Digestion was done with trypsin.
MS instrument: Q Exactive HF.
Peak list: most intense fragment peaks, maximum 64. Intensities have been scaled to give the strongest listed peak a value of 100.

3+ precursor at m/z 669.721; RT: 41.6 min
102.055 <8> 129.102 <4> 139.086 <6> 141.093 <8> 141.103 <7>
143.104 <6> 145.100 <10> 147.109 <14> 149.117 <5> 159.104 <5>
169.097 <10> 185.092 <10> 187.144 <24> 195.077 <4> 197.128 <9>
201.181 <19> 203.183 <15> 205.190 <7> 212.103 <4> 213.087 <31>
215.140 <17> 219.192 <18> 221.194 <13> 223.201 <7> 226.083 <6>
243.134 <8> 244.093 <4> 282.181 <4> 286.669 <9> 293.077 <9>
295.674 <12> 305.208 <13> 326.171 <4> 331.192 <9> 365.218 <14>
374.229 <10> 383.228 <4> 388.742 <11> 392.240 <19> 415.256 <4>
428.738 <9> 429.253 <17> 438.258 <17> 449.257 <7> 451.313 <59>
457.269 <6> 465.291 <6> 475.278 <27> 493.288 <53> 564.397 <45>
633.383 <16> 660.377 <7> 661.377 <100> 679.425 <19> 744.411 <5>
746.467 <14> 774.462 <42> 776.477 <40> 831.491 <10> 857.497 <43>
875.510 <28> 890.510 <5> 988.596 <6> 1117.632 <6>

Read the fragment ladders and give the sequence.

For the precursor at m/z 669.721 in charge state 3+, the neutral mass is 2006.141 Da.

From the C-terminus, the y series, with water plus one proton (19.018) as its origin:
y1 451.313: +432.295 = K(+304.21)
y2 564.397: +113.084 = L/I
y3 679.425: +115.028 = D
y4 776.477: +97.052 = P
y5 890.510: +114.033 = N
Final y -> MH+: 1116.64 = an unassigned stretch

We read the b series from the N-terminus, starting from a proton (1.007):
b1 392.240: +391.233 = S with the terminal +304.21
b2 493.288: +101.048 = T
b4 661.377: +168.089 = possibly A + P (order not shown)
b5 774.462: +113.085 = L/I
b6 875.510: +101.048 = T
b7 988.596: +113.086 = L/I
b8 1117.632: +129.036 = E

Result: [iTRAQ8plex]-ST[gap 168.089]LTLENPDLK[iTRAQ8plex], incomplete where a mass is shown. Mass does not tell L from I, so L stands for either.

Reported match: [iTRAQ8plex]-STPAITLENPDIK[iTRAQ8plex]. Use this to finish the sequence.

168.089 = PA (calculated 168.090)
Total: 2006.151 Da calculated, 2006.141 Da from the precursor.

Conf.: 99%
Marked peaks: b(4) 661.38 | y(1) 451.31 | b(2) 493.29 | y(2) 564.40 | b(6)-H2O 857.50 | b(5) 774.46 | y(4) 776.48 | int(PD) 213.09 | b(6) 875.51 | b(2)-H2O 475.28 | y(3) 679.43 | b(1) 392.24 | a(4) 633.38 | a(5) 746.47 | cleaved tag 305.21 | y(4)^2+ 388.74 | int(PA) 169.10 | int(PD-CO) 185.09 | imm. E 102.06 | int(LE) 243.13 | int(PA-CO) 141.10 | b(7) 988.60 | int(EN-H2O) 226.08 | b(8) 1117.63 | a(2) 465.29 | y(5) 890.51 | int(PAI) 282.18 | int(PDI) 326.17 | int(EN) 244.09 | int(NP) 212.10 | int(TPAI) 383.23